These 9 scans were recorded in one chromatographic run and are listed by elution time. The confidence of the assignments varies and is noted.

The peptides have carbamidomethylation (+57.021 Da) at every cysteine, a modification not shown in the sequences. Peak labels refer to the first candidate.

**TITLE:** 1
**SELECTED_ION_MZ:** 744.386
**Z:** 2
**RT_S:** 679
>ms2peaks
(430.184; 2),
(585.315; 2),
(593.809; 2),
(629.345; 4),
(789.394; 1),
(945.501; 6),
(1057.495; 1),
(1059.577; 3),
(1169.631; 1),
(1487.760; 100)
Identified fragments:
* 585.315 = y12-NH3^2
* 629.345 = y13^2
* 945.501 = y10
* 1057.495 = b10
* 1169.631 = y12-NH3
Shortlist: {"TEAQLGVDKDAAAAK": "60%", "other": "40%"}

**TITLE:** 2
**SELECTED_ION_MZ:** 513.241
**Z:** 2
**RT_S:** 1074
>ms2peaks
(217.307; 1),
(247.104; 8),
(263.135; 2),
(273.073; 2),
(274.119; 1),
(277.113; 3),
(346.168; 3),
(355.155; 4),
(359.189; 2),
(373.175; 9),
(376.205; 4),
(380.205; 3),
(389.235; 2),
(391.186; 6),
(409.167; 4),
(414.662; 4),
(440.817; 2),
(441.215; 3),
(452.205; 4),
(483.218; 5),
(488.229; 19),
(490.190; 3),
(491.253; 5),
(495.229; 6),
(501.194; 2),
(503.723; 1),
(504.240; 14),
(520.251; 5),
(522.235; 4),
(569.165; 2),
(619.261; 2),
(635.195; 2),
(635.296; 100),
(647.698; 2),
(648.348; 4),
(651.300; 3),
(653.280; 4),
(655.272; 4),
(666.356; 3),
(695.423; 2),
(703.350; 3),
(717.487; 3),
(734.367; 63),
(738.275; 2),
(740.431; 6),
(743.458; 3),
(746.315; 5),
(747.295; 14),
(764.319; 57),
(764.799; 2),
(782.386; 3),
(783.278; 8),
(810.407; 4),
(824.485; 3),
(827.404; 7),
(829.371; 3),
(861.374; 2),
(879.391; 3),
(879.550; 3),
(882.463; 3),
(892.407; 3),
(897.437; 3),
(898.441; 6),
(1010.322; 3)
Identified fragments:
* 263.135 = YV internal
* 274.119 = b2-H2O
* 359.189 = y3
* 488.229 = y4
* 504.240 = p-H2O^2
* 520.251 = b4-H2O
* 635.296 = y5
* 734.367 = y6
* 764.319 = b6-H2O
* 861.374 = b7-H2O
* 879.391 = b7
* 897.437 = y7
Shortlist: {"QYVFEDPK": "90%"}
Share of listed intensity explained: 57% | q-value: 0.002 | Protein: non-specific serine/threonine protein kinase (PDIGIT_LOCUS3418, A0A9W4XFW6) | Order taken from the database: D6-P7

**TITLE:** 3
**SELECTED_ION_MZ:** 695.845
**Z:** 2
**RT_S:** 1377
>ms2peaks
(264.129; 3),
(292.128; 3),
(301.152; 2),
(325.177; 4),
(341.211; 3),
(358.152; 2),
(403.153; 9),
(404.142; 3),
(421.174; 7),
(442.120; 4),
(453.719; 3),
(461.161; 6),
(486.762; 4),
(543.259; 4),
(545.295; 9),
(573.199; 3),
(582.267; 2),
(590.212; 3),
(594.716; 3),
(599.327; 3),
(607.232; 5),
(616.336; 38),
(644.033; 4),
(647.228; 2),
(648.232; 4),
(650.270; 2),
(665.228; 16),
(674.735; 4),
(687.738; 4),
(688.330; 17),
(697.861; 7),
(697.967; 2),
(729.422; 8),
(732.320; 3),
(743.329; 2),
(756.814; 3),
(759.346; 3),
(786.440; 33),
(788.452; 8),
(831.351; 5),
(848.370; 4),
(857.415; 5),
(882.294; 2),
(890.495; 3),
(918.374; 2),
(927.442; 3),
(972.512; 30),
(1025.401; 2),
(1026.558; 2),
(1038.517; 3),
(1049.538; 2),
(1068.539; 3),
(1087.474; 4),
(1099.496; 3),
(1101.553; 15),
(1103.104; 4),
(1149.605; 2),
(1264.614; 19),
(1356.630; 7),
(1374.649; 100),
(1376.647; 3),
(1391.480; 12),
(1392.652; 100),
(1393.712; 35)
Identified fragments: none made
Shortlist: no peptide assigned
A peptide near this m/z would explain some peaks: QYEGEGLAQELR, 2+, precursor 696.84. Ions: b2 292.128, b3 421.174, b5 607.232, y6 729.422, y9 972.512, y10 1101.553, y11 1264.614

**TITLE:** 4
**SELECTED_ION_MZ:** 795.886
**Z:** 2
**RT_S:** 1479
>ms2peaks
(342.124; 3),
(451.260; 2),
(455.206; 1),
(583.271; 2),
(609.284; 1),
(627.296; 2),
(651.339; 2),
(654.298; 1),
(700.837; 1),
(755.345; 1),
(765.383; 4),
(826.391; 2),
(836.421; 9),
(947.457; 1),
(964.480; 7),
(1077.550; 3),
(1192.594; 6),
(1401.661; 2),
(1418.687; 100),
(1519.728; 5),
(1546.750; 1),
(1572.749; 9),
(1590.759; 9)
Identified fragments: none made
Shortlist: unassigned

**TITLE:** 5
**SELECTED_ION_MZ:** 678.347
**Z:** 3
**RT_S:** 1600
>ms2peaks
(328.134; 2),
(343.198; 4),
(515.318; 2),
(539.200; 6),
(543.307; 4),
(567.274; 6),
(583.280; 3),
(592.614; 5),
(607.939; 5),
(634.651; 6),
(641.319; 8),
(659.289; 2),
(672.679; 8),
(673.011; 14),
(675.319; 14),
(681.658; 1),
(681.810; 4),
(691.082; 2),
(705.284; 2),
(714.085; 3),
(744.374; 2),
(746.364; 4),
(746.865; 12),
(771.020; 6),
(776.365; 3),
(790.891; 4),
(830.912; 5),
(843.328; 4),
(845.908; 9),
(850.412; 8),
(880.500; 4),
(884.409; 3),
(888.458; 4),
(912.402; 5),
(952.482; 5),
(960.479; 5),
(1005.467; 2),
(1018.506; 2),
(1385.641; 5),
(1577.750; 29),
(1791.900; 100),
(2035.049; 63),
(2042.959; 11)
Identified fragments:
* 343.198 = b3
* 515.318 = a5
* 543.307 = b5
* 583.280 = y4
* 672.679 = p-NH3^3
* 673.011 = p-NH3^3 M+1
* 880.500 = y7
* 960.479 = y18^2
* 1577.750 = y15
* 1791.900 = y17
Shortlist: {"IQTLSGGGQSHSALICLYK": "75%", "other": "25%"}

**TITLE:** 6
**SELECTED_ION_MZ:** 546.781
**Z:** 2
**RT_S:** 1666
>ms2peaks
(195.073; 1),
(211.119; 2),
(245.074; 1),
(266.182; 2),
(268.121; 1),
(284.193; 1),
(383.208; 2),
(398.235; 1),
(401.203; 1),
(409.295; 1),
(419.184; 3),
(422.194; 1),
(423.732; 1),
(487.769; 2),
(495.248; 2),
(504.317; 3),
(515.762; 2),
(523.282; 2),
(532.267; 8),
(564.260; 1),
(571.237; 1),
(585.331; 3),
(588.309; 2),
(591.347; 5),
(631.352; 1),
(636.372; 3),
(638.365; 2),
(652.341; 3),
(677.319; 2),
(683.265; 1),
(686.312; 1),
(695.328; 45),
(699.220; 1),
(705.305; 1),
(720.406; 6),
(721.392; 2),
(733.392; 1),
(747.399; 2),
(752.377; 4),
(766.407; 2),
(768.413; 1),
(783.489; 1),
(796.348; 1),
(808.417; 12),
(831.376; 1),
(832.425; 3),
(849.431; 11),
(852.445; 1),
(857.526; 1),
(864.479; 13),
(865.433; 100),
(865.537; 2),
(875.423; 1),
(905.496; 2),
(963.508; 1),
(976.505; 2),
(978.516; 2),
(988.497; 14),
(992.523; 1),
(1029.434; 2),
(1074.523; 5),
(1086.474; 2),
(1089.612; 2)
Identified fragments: none made
Shortlist: unknown

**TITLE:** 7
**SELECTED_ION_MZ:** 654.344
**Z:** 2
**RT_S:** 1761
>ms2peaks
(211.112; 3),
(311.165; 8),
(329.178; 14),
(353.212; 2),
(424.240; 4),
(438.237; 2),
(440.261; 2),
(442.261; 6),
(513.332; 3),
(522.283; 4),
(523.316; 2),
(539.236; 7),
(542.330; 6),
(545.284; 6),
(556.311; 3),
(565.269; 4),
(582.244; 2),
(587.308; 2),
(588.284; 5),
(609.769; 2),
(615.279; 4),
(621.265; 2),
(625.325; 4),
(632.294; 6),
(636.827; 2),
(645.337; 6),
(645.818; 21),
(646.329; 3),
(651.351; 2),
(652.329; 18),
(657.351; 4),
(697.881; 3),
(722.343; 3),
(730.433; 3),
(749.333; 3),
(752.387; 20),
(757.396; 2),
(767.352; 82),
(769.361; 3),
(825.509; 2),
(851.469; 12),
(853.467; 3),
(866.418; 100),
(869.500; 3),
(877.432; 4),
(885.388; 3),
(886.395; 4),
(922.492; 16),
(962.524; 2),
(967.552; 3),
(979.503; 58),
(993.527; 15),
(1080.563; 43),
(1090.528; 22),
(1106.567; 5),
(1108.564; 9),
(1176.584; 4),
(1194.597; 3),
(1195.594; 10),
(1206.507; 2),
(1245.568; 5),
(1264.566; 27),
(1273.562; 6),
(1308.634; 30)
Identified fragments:
* 311.165 = b3-H2O
* 329.178 = b3
* 442.261 = b4
* 523.316 = b5-H2O
* 539.236 = y4
* 545.284 = y9-H2O^2
* 645.337 = p-H2O^2
* 645.818 = p-NH3^2
* 652.329 = y5
* 749.333 = y6-H2O
* 767.352 = y6
* 866.418 = y7
* 979.503 = y8
* 1090.528 = y9-NH3
* 1176.584 = y10-H2O
* 1194.597 = y10
Shortlist: {"LSQLVDLDNYK": "95%"}
Share of listed intensity explained: 54% | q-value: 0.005 | Protein: Vacuolar protein sorting-associated protein 35 (PDIGIT_LOCUS13232, A0A9W4URE9) | Order taken from the database: S2-Q3, D8-K11

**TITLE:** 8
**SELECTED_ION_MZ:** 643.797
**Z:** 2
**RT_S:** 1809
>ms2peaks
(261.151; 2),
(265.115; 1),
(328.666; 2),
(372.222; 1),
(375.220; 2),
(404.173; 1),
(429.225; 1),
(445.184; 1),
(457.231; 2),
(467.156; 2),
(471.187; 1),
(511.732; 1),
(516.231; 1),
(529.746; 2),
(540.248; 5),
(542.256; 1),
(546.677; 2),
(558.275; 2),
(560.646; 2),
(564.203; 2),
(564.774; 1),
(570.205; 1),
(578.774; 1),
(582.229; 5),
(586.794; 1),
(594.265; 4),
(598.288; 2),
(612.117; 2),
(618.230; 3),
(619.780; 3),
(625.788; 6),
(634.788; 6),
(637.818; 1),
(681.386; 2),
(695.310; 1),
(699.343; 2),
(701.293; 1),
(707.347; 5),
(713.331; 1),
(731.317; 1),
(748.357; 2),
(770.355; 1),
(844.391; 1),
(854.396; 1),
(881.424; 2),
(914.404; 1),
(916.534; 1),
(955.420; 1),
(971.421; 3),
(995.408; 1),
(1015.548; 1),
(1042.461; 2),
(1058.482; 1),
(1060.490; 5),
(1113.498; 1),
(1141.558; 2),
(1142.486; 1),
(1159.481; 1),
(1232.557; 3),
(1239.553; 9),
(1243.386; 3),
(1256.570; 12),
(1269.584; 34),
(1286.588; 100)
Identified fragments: none made
Shortlist: unknown

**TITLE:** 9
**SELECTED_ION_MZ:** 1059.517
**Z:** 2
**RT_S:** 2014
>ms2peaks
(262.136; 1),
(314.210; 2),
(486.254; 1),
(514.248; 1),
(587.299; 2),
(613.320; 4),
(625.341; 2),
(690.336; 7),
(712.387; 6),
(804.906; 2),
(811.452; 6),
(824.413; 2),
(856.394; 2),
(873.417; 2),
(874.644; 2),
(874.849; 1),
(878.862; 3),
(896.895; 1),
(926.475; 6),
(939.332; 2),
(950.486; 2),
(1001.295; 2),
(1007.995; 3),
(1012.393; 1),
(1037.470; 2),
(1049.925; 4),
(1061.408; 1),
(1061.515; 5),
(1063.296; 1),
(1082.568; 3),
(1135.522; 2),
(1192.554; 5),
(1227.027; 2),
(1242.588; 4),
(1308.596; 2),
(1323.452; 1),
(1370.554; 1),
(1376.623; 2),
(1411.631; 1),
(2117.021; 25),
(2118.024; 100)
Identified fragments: none made
Shortlist: none found

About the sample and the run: Derived from Periconia digitata. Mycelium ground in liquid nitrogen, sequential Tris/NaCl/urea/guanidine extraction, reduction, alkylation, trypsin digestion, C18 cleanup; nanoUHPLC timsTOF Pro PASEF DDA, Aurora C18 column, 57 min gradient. Conditions of this sample: strain: Y3 (CNCM I-4278); material: mycelium. Protein digestion was performed with trypsin. Instrument for these spectra: timsTOF Pro.